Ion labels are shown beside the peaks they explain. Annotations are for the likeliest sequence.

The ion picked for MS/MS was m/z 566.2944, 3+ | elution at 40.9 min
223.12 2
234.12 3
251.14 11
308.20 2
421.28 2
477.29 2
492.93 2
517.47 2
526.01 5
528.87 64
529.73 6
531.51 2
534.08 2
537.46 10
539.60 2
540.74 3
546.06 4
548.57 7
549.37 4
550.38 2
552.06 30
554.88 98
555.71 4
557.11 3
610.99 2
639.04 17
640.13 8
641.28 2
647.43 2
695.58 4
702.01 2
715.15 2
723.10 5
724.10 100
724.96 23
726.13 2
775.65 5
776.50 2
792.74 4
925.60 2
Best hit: no reliable match
Measured neutral mass: 1695.861 Da

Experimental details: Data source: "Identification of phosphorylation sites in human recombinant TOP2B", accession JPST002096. This one is from Homo sapiens. Experimental condition: strain: HEK293 (protein source); material: recombinant deubiquitinated TOP2B protein, gel band; method: nano C18 LC-MS/MS, LTQ-Orbitrap Velos Pro, CID top-10. Proteins were cut into peptides with trypsin. MS2 fragmentation method: CID. Fragment tolerance: 0.5 m/z.